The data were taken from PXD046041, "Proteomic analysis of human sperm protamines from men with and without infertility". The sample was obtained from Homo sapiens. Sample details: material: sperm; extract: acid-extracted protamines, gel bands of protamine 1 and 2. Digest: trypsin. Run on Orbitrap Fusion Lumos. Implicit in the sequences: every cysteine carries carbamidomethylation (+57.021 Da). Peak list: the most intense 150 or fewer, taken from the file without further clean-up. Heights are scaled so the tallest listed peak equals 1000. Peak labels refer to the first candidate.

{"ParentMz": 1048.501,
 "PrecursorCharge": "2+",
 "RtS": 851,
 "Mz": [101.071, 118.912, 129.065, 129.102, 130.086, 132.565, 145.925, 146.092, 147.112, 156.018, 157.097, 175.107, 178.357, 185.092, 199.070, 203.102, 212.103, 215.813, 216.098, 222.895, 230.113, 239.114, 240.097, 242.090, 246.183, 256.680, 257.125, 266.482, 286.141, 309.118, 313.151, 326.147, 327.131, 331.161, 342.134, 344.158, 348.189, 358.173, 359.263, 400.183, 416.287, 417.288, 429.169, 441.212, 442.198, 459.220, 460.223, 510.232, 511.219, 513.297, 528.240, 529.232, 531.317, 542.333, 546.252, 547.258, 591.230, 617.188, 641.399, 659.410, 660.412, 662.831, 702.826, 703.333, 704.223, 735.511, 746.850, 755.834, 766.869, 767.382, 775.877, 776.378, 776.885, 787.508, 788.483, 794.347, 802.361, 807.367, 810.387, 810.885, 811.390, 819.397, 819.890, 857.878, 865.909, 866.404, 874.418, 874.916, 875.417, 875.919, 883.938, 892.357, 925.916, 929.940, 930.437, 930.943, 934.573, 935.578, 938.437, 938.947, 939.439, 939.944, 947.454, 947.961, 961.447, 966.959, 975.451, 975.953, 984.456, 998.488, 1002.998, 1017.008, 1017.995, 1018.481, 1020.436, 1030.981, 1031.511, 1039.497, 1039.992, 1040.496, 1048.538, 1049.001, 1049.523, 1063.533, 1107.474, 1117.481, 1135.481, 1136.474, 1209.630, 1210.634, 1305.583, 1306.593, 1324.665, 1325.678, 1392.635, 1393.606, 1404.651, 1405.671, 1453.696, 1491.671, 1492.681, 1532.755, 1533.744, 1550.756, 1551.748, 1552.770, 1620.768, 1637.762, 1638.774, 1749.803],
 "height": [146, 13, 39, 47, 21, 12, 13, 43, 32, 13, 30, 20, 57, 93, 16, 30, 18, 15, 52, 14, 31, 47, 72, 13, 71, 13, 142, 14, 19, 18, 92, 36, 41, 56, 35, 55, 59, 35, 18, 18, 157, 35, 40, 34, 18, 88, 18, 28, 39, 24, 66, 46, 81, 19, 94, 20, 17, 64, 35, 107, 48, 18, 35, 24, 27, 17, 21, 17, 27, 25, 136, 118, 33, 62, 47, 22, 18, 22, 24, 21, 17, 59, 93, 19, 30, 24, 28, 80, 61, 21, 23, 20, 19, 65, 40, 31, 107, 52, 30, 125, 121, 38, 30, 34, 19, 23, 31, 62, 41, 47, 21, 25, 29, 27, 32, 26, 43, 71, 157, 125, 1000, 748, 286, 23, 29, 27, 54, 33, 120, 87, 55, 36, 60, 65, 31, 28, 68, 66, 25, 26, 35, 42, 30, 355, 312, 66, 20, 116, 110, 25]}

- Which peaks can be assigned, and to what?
  147.112 y1, 246.183 y2, 359.263 y3, 416.287 y4, 531.317 y5, 659.410 y6, 787.508 y7, 934.573 y8, 1209.630 y10, 1324.665 y11, 662.831 y11(2+), 1453.696 y12, 1550.756 y13, 775.877 y13(2+), 819.397 y14(2+), 947.454 y16(2+), 203.102 b2, 331.161 b3, 459.220 b4, 546.252 b5, 925.916 b16(2+), 975.451 b17(2+), 129.102 y1-18, 130.086 y1-17, 641.399 y6-18, 1532.755 y13-18, 766.869 y13-18(2+), 1620.768 y14-17, 810.387 y14-18(2+), 874.418 y15-18(2+), 874.916 y15-17(2+), 938.947 y16-17(2+), 185.092 b2-18, 313.151 b3-18, 441.212 b4-18, 442.198 b4-17, 528.240 b5-18, 175.107 a2, 1039.497 precursor-18(2+), 1039.992 precursor-17(2+), 212.103 internal TQ-18, 216.098 internal QS, 230.113 internal TQ, 257.125 internal QQ, 286.141 internal DGL, 326.147 internal QQS-18, 344.158 internal QQS, 358.173 internal TQQ, 617.188 internal PEDCD, 101.071 imm Q, 417.288 y4+i, 460.223 b4+i, 547.258 b5+i, 660.412 y6+i, 776.378 y13(2+)+i, 776.885 y13(2+)+2i, 810.885 y14-18(2+)+i, 811.390 y14-18(2+)+2i, 875.417 y15-17(2+)+i, 875.919 y15-17(2+)+2i, 935.578 y8+i, 947.961 y16(2+)+i, 975.953 b17(2+)+i, 1040.496 precursor-17(2+)+i, 1210.634 y10+i, 1325.678 y11+i, 1551.748 y13+i

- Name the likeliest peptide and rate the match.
  TTQQSPEDCDFKKDGLVK
Chance of being right: 0.99

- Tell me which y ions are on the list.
  y1, y2, y3, y4, y5, y6, y7, y8, y10, y11, y12, y13, y14 and y16.

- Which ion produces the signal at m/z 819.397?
  The peak at m/z 819.397 is y14(2+): the last 14 residues (SPEDCDFKKDGLVK), charge 2+.

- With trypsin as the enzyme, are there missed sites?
  Cleavage did not occur after K12 and K13; the total is 2.

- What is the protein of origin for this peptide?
  Cathelicidin antimicrobial peptide (CAMP, P49913), residues 89 to 106.